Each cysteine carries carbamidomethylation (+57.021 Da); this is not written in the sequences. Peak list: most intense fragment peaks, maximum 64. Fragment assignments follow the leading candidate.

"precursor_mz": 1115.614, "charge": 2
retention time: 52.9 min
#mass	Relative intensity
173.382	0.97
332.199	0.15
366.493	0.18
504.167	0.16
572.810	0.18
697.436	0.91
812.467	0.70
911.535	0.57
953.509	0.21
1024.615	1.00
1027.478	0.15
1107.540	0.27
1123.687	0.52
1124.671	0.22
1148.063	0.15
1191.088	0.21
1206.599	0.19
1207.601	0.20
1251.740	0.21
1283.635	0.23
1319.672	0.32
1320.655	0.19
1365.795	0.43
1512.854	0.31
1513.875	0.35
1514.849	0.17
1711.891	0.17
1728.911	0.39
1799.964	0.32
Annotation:
332.199	b3
697.436	y7
812.467	y8
911.535	y9
1024.615	y10
1107.540	b10
1123.687	y11
1206.599	b11
1207.601	b11 isotope
1251.740	y12
1365.795	y13
1512.854	y14
1711.891	y16-NH3
1728.911	y16
1799.964	y17
First choice: FAIVASEFNQVIVDPLLAGAR (very strong)
Modifications: none; Intensity explained: 63%; Bonds covered: 11 of 20; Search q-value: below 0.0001; Protein: 6,7-dimethyl-8-ribityllumazine synthase (ribH, A0A0D8FVQ7); Location: 31-51; Organism: Ferrimicrobium acidiphilum; Order not fixed by the main ion series: F1-I3, S6-E7, P15-R21

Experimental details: The sample was obtained from Ferrimicrobium acidiphilum DSM 19497. Sample conditions: strain: DSM 19497; material: cells. Proteins were proteolysed with trypsin. MS2 spectra: HCD, acquired on Orbitrap Fusion.